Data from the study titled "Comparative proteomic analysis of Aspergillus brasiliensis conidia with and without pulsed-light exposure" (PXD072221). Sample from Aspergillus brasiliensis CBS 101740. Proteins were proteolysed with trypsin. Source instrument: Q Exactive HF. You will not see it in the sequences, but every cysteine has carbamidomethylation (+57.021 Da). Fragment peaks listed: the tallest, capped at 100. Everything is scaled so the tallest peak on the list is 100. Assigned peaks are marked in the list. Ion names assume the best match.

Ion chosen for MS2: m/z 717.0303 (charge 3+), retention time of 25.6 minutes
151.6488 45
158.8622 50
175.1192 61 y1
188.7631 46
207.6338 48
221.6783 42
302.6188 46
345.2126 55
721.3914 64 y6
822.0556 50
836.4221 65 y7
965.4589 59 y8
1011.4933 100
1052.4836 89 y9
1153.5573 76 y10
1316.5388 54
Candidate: KPDAVVEEKTSEDQAALYR [0.90]
Chemical formula: C92H149N25O34
Explained intensity: 44%
Protein: Peroxisomal hydratase-dehydrogenase-epimerase (ASPBRDRAFT_36029, A0A1L9UYQ0)
Position in protein: 781-799
Organism: Aspergillus brasiliensis